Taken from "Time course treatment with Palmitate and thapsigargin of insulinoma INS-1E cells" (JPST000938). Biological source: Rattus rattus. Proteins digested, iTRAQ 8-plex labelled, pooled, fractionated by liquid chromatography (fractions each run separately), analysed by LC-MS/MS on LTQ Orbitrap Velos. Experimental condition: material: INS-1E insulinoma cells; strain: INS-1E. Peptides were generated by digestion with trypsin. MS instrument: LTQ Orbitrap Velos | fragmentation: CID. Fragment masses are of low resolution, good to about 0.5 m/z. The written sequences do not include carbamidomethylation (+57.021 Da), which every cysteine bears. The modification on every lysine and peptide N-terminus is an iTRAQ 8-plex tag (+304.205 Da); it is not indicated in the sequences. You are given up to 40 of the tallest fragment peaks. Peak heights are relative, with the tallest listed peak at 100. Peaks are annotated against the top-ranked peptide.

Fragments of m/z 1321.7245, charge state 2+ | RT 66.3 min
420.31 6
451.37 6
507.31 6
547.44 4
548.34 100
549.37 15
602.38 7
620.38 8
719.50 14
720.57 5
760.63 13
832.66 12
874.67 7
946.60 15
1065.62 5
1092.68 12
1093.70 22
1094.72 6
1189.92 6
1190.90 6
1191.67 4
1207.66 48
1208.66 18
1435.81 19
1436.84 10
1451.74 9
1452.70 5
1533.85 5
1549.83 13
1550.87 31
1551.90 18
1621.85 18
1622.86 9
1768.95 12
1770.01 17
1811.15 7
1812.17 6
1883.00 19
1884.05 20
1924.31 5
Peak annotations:
420.31 b(1)
451.37 y(1)
507.31 b(2)
548.34 y(2)
549.37 y(2) 13C
602.38 b(3)-H2O
620.38 b(3)
719.50 b(4)
720.57 b(4) 13C
760.63 y(4)
832.66 b(5)
874.67 y(5)
946.60 b(6)
1065.62 a(7)
1092.68 y(7)
1093.70 b(7)
1094.72 b(7) 13C
1191.67 y(8)
1207.66 b(8)
1208.66 b(8) 13C
1435.81 y(10)
1436.84 y(10) 13C
1451.74 b(10)
1452.70 b(10) 13C
1533.85 b(11)-NH3
1549.83 y(11)
1550.87 b(11)
1551.90 b(11) 13C
1621.85 b(12)
1622.86 b(12) 13C
1768.95 b(13)
1811.15 y(13)
1812.17 y(13) 13C
1883.00 b(14)
1884.05 b(14) 13C
ID: DSIVLNFNPFVAFNPDPK - firm, 99%
Theoretical neutral mass: 2641.4365 Da
Error: -0.8 ppm
Matched intensity: 93%
Backbone bonds with an ion: 15 of 17
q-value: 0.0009
Measured neutral mass: 2641.434 Da